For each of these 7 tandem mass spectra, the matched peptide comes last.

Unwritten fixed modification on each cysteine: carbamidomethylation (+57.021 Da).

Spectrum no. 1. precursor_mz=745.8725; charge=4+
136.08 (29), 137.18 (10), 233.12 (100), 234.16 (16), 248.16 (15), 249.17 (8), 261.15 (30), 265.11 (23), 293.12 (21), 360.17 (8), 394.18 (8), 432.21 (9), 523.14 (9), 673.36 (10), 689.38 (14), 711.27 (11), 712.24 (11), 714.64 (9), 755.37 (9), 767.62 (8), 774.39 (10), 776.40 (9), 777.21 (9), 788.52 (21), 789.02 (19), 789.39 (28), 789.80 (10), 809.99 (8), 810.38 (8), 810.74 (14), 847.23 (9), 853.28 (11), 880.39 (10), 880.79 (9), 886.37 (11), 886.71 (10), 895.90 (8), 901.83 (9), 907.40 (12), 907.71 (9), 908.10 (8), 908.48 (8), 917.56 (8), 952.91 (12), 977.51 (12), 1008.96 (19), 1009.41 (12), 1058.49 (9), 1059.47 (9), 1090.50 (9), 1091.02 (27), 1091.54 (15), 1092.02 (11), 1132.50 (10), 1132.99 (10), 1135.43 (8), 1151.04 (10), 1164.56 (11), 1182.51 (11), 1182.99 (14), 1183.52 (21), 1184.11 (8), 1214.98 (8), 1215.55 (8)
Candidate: FIYETM(+15.99)YILRPDM(+15.99)TEEKVEQAITK (confidence 0.99)
Share of listed intensity explained: 38%; Cleavages seen: 11 of 23; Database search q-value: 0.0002; Taxon: Trichodesmium erythraeum
Assignments:
136.08 29 imm(Y)
137.18 10 n/a
233.12 100 a2
234.16 16 n/a
248.16 15 y2
249.17 8 n/a
261.15 30 b2
265.11 23 n/a
293.12 21 n/a
360.17 8 n/a
394.18 8 n/a
432.21 9 y4
523.14 9 n/a
673.36 10 n/a
689.38 14 y6
711.27 11 n/a
712.24 11 n/a
714.64 9 n/a
755.37 9 n/a
767.62 8 n/a
774.39 10 n/a
776.40 9 n/a
777.21 9 n/a
788.52 21 y7
789.02 19 n/a
789.39 28 n/a
789.80 10 n/a
809.99 8 n/a
810.38 8 y20 3+
810.74 14 n/a
847.23 9 n/a
853.28 11 b13 2+ or y21 3+
880.39 10 n/a
880.79 9 n/a
886.37 11 n/a
886.71 10 n/a
895.90 8 y15 2+
901.83 9 n/a
907.40 12 n/a
907.71 9 y22 3+
908.10 8 n/a
908.48 8 n/a
917.56 8 n/a
952.91 12 y16 2+
977.51 12 n/a
1008.96 19 y17 2+
1009.41 12 n/a
1058.49 9 n/a
1059.47 9 n/a
1090.50 9 n/a
1091.02 27 y18 2+
1091.54 15 n/a
1092.02 11 n/a
1132.50 10 n/a
1132.99 10 n/a
1135.43 8 n/a
1151.04 10 n/a
1164.56 11 y19 2+
1182.51 11 n/a
1182.99 14 n/a
1183.52 21 n/a
1184.11 8 n/a
1214.98 8 y20 2+
1215.55 8 n/a

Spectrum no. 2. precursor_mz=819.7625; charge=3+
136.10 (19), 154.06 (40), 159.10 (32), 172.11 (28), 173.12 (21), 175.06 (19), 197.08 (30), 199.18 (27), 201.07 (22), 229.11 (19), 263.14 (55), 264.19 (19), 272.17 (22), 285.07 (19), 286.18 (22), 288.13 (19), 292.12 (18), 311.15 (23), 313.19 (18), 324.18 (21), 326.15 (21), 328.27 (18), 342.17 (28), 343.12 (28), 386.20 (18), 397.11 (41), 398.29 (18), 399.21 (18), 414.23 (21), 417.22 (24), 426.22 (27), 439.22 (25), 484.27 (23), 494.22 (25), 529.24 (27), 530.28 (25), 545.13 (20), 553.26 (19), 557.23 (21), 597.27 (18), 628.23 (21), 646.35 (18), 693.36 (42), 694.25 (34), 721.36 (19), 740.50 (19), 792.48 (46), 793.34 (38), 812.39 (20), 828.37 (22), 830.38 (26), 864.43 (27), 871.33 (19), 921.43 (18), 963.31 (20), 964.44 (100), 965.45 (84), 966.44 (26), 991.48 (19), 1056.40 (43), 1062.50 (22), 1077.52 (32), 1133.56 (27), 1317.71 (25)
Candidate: ELGDLGGIGQVLNNIGDVYINQR (confidence 0.90)
Share of listed intensity explained: 26%; Cleavages seen: 7 of 22; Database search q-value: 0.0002; Taxon: Trichodesmium erythraeum
Assignments:
136.10 19 imm(Y)
154.06 40 n/a
159.10 32 n/a
172.11 28 n/a
173.12 21 n/a
175.06 19 y1
197.08 30 n/a
199.18 27 n/a
201.07 22 n/a
229.11 19 n/a
263.14 55 n/a
264.19 19 n/a
272.17 22 a3
285.07 19 y2-H2O
286.18 22 y2-NH3
288.13 19 n/a
292.12 18 n/a
311.15 23 n/a
313.19 18 n/a
324.18 21 n/a
326.15 21 n/a
328.27 18 n/a
342.17 28 n/a
343.12 28 n/a
386.20 18 n/a
397.11 41 b4-H2O or y6 2+
398.29 18 n/a
399.21 18 y3-H2O
414.23 21 n/a
417.22 24 y3
426.22 27 n/a
439.22 25 n/a
484.27 23 n/a
494.22 25 n/a
529.24 27 n/a
530.28 25 n/a
545.13 20 n/a
553.26 19 n/a
557.23 21 a6
597.27 18 n/a
628.23 21 n/a
646.35 18 n/a
693.36 42 y5
694.25 34 n/a
721.36 19 n/a
740.50 19 n/a
792.48 46 y6
793.34 38 n/a
812.39 20 b9
828.37 22 n/a
830.38 26 n/a
864.43 27 n/a
871.33 19 n/a
921.43 18 n/a
963.31 20 n/a
964.44 100 y8
965.45 84 n/a
966.44 26 n/a
991.48 19 n/a
1056.40 43 n/a
1062.50 22 n/a
1077.52 32 y9
1133.56 27 n/a
1317.71 25 n/a

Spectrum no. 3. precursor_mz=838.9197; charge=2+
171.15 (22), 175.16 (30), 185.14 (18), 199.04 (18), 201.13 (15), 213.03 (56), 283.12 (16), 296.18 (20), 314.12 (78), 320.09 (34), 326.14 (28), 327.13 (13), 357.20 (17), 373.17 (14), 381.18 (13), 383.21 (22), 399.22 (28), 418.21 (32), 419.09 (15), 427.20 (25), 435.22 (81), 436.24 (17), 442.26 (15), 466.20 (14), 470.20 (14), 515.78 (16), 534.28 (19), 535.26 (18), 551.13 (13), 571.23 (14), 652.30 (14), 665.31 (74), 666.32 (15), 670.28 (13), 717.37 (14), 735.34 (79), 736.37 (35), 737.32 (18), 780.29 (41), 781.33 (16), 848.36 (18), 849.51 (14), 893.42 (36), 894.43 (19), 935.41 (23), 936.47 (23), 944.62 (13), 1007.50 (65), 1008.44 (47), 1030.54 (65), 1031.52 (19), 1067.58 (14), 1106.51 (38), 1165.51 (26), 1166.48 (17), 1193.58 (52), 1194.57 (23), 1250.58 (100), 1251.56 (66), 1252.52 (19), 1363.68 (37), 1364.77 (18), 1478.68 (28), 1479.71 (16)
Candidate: TPDLGSVNLDMVPYR (confidence 0.99)
Share of listed intensity explained: 62%; Cleavages seen: 12 of 14; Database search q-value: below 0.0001; Taxon: Trichodesmium erythraeum
Assignments:
171.15 22 a2
175.16 30 y1
185.14 18 n/a
199.04 18 b2
201.13 15 n/a
213.03 56 n/a
283.12 16 n/a
296.18 20 b3-H2O
314.12 78 b3
320.09 34 y2-H2O
326.14 28 n/a
327.13 13 n/a
357.20 17 n/a
373.17 14 n/a
381.18 13 n/a
383.21 22 n/a
399.22 28 a4
418.21 32 y3-NH3
419.09 15 n/a
427.20 25 b4
435.22 81 y3
436.24 17 y3 M+1
442.26 15 n/a
466.20 14 b5-H2O
470.20 14 n/a
515.78 16 n/a
534.28 19 y4
535.26 18 n/a
551.13 13 n/a
571.23 14 b6
652.30 14 b7-H2O
665.31 74 y5
666.32 15 y5 M+1
670.28 13 b7
717.37 14 n/a
735.34 79 n/a
736.37 35 n/a
737.32 18 n/a
780.29 41 y6
781.33 16 y6 M+1
848.36 18 n/a
849.51 14 n/a
893.42 36 y7
894.43 19 y7 M+1
935.41 23 n/a
936.47 23 n/a
944.62 13 n/a
1007.50 65 y8
1008.44 47 y8 M+1
1030.54 65 n/a
1031.52 19 n/a
1067.58 14 n/a
1106.51 38 y9
1165.51 26 n/a
1166.48 17 n/a
1193.58 52 y10
1194.57 23 y10 M+1
1250.58 100 y11
1251.56 66 y11 M+1
1252.52 19 n/a
1363.68 37 y12
1364.77 18 y12 M+1
1478.68 28 y13
1479.71 16 y13 M+1

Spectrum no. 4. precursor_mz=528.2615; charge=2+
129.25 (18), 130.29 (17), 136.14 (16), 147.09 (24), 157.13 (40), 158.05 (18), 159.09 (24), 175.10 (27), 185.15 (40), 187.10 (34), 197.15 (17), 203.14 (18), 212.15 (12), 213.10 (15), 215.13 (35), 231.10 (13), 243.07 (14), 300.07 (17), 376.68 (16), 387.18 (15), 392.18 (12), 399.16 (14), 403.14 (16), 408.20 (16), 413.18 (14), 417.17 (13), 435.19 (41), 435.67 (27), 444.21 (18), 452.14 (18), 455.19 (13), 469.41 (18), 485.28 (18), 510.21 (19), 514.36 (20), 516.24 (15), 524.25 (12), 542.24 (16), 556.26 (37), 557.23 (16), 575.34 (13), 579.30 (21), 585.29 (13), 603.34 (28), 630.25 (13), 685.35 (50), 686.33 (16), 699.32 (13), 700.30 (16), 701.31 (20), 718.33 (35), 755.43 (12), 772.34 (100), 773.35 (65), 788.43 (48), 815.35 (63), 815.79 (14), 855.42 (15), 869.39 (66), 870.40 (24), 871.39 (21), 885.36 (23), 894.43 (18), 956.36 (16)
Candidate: VSPSEAYFR (confidence 0.99)
Share of listed intensity explained: 34%; Cleavages seen: 7 of 8; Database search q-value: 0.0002; Taxon: Trichodesmium erythraeum
Assignments:
129.25 18 n/a
130.29 17 n/a
136.14 16 imm(Y)
147.09 24 n/a
157.13 40 y1-H2O
158.05 18 n/a
159.09 24 a2
175.10 27 y1
185.15 40 n/a
187.10 34 b2
197.15 17 n/a
203.14 18 n/a
212.15 12 n/a
213.10 15 n/a
215.13 35 n/a
231.10 13 n/a
243.07 14 n/a
300.07 17 n/a
376.68 16 n/a
387.18 15 n/a
392.18 12 n/a
399.16 14 n/a
403.14 16 n/a
408.20 16 n/a
413.18 14 n/a
417.17 13 n/a
435.19 41 y7 2+
435.67 27 n/a
444.21 18 n/a
452.14 18 n/a
455.19 13 n/a
469.41 18 n/a
485.28 18 y3
510.21 19 n/a
514.36 20 n/a
516.24 15 n/a
524.25 12 n/a
542.24 16 n/a
556.26 37 y4
557.23 16 y4 M+1
575.34 13 n/a
579.30 21 n/a
585.29 13 n/a
603.34 28 n/a
630.25 13 n/a
685.35 50 y5
686.33 16 y5 M+1
699.32 13 n/a
700.30 16 n/a
701.31 20 n/a
718.33 35 n/a
755.43 12 n/a
772.34 100 y6
773.35 65 n/a
788.43 48 n/a
815.35 63 n/a
815.79 14 n/a
855.42 15 n/a
869.39 66 y7
870.40 24 y7 M+1
871.39 21 n/a
885.36 23 n/a
894.43 18 n/a
956.36 16 y8

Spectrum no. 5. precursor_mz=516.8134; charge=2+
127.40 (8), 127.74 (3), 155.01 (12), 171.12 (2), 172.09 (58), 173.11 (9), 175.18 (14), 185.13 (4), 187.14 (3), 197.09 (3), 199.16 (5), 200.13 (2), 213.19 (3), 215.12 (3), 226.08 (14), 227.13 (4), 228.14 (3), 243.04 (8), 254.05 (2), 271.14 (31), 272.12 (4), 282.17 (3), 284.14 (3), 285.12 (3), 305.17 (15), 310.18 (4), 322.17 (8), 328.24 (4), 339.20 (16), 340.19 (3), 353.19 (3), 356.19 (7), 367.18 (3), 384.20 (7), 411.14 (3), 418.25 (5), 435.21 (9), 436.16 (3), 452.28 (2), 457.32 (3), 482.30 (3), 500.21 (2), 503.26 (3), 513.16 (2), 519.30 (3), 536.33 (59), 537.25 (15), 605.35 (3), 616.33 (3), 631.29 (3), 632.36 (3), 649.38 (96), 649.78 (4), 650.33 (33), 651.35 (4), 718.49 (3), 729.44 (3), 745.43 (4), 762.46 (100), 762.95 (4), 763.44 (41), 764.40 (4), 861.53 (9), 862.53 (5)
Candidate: GNVLITLFR (confidence 0.99)
Share of listed intensity explained: 67%; Cleavages seen: 7 of 8; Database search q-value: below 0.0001; Taxon: Trichodesmium erythraeum
Assignments:
127.40 8 n/a
127.74 3 n/a
155.01 12 b2-NH3
171.12 2 n/a
172.09 58 b2
173.11 9 n/a
175.18 14 y1
185.13 4 n/a
187.14 3 n/a
197.09 3 n/a
199.16 5 n/a
200.13 2 n/a
213.19 3 n/a
215.12 3 n/a
226.08 14 n/a
227.13 4 n/a
228.14 3 n/a
243.04 8 a3
254.05 2 b3-NH3
271.14 31 b3
272.12 4 n/a
282.17 3 n/a
284.14 3 n/a
285.12 3 n/a
305.17 15 y2-NH3
310.18 4 n/a
322.17 8 y2
328.24 4 n/a
339.20 16 n/a
340.19 3 n/a
353.19 3 n/a
356.19 7 n/a
367.18 3 b4-NH3
384.20 7 b4
411.14 3 n/a
418.25 5 y3-NH3
435.21 9 y3
436.16 3 y3 M+1
452.28 2 n/a
457.32 3 n/a
482.30 3 n/a
500.21 2 n/a
503.26 3 n/a
513.16 2 n/a
519.30 3 y4-NH3
536.33 59 y4
537.25 15 y4 M+1
605.35 3 n/a
616.33 3 n/a
631.29 3 y5-H2O
632.36 3 y5-NH3
649.38 96 y5
649.78 4 n/a
650.33 33 n/a
651.35 4 n/a
718.49 3 n/a
729.44 3 n/a
745.43 4 y6-NH3
762.46 100 y6
762.95 4 n/a
763.44 41 n/a
764.40 4 n/a
861.53 9 y7
862.53 5 y7 M+1

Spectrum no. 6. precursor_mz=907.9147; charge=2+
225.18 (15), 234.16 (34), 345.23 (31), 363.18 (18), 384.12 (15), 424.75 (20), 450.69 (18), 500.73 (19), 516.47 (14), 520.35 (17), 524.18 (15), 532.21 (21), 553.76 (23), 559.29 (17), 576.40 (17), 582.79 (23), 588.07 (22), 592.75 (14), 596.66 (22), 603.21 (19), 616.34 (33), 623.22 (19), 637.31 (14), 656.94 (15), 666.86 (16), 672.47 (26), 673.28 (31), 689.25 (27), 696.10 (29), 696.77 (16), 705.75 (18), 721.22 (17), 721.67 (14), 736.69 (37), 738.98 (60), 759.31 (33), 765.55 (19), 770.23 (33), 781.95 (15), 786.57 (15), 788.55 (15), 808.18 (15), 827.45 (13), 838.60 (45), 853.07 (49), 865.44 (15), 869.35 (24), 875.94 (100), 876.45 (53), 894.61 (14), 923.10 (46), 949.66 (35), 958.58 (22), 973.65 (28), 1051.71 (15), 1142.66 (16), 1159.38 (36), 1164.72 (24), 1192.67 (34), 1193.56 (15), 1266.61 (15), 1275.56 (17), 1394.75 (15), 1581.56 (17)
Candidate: TREGNDLYNEM(+15.99)IESK (confidence 0.99)
Share of listed intensity explained: 17%; Cleavages seen: 6 of 14; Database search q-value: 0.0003; Taxon: Trichodesmium erythraeum
Assignments:
225.18 15 n/a
234.16 34 y2
345.23 31 y3-H2O
363.18 18 y3
384.12 15 n/a
424.75 20 n/a
450.69 18 n/a
500.73 19 n/a
516.47 14 n/a
520.35 17 n/a
524.18 15 n/a
532.21 21 n/a
553.76 23 n/a
559.29 17 n/a
576.40 17 n/a
582.79 23 n/a
588.07 22 n/a
592.75 14 n/a
596.66 22 n/a
603.21 19 n/a
616.34 33 n/a
623.22 19 y5
637.31 14 n/a
656.94 15 n/a
666.86 16 n/a
672.47 26 n/a
673.28 31 b6
689.25 27 n/a
696.10 29 n/a
696.77 16 n/a
705.75 18 n/a
721.22 17 n/a
721.67 14 n/a
736.69 37 n/a
738.98 60 n/a
759.31 33 n/a
765.55 19 n/a
770.23 33 n/a
781.95 15 n/a
786.57 15 b7
788.55 15 n/a
808.18 15 n/a
827.45 13 n/a
838.60 45 n/a
853.07 49 n/a
865.44 15 n/a
869.35 24 n/a
875.94 100 n/a
876.45 53 n/a
894.61 14 n/a
923.10 46 n/a
949.66 35 b8
958.58 22 n/a
973.65 28 n/a
1051.71 15 n/a
1142.66 16 y9
1159.38 36 n/a
1164.72 24 n/a
1192.67 34 b10
1193.56 15 b10 M+1
1266.61 15 n/a
1275.56 17 n/a
1394.75 15 n/a
1581.56 17 b13

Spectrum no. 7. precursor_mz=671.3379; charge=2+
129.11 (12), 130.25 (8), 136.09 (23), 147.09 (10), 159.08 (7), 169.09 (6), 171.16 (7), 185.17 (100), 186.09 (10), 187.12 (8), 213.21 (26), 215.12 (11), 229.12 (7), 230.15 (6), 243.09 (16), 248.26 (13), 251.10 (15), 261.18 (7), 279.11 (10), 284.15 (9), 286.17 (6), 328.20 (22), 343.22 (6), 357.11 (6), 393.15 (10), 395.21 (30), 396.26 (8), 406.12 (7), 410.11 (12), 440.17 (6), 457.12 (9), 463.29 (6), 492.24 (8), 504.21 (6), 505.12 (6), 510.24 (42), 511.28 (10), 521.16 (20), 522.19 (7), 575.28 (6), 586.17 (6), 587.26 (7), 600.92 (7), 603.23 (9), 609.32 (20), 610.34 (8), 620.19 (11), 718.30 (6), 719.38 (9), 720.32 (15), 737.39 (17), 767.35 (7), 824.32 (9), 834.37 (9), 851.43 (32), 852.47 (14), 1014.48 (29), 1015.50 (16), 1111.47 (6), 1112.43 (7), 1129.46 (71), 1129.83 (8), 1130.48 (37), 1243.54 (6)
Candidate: VIDYNQVDFTK (confidence 0.99)
Share of listed intensity explained: 63%; Cleavages seen: 9 of 10; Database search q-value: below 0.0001; Taxon: Trichodesmium erythraeum
Assignments:
129.11 12 y1-H2O
130.25 8 n/a
136.09 23 imm(Y)
147.09 10 y1
159.08 7 n/a
169.09 6 n/a
171.16 7 n/a
185.17 100 a2
186.09 10 n/a
187.12 8 n/a
213.21 26 b2
215.12 11 n/a
229.12 7 n/a
230.15 6 n/a
243.09 16 n/a
248.26 13 y2
251.10 15 n/a
261.18 7 n/a
279.11 10 n/a
284.15 9 n/a
286.17 6 n/a
328.20 22 b3
343.22 6 n/a
357.11 6 n/a
393.15 10 n/a
395.21 30 y3
396.26 8 y3 M+1
406.12 7 n/a
410.11 12 n/a
440.17 6 n/a
457.12 9 n/a
463.29 6 a4
492.24 8 y4-H2O
504.21 6 n/a
505.12 6 n/a
510.24 42 y4
511.28 10 y4 M+1
521.16 20 n/a
522.19 7 n/a
575.28 6 n/a
586.17 6 n/a
587.26 7 b5-H2O
600.92 7 n/a
603.23 9 n/a
609.32 20 y5
610.34 8 y5 M+1
620.19 11 n/a
718.30 6 n/a
719.38 9 y6-H2O
720.32 15 y6-NH3
737.39 17 y6
767.35 7 n/a
824.32 9 n/a
834.37 9 y7-NH3
851.43 32 y7
852.47 14 y7 M+1
1014.48 29 y8
1015.50 16 y8 M+1
1111.47 6 y9-H2O
1112.43 7 y9-NH3
1129.46 71 y9
1129.83 8 n/a
1130.48 37 n/a
1243.54 6 n/a

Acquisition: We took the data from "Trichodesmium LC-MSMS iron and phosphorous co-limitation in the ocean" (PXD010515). The biological source of the sample is Trichodesmium erythraeum IMS101. Proteins extracted, embedded in polyacrylamide tube gel, reduced, alkylated, trypsin digested, peptides extracted; label-free LC-MS/MS on Orbitrap Fusion. Conditions of this sample: strain: IMS101. Digestion enzyme: trypsin. Mass spectrometer: Orbitrap Fusion. MS2 resolution: low (0.5 m/z tolerance).